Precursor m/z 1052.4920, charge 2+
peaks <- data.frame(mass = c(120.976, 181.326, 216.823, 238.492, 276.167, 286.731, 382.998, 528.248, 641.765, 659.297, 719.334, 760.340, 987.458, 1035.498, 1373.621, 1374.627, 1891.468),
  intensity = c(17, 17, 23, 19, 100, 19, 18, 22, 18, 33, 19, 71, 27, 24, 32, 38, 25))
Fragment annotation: 276.167: y_2 +TR | 528.248: y_4 +HD | 659.297: y_5 +M | 760.340: y_6 +T | 987.458: y_8 +QV | 1373.621: y_12 | 1374.627: y_12+i
Best match: LASAEMQGSELQVTMHDTR
Match confidence: strong
Modifications: none | Intensity explained: 62% | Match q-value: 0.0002 | Protein match: Basal cell adhesion molecule (BCAM, P50895) | Protein's organism: Homo sapiens | Observed mass: 2102.969 Da | Residues whose order the peaks leave open: L1-Q7, G8-L11, Q12-V13, H16-D17, T18-R19

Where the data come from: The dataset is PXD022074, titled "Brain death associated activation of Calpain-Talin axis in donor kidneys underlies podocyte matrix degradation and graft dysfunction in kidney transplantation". The analysed material came from Homo sapiens. Sample details: run type: fraction series; material: kidney cortex biopsy, pooled; fraction: gel slice 09. Protease used: trypsin. The experiment used Q Exactive HF as its mass spectrometer.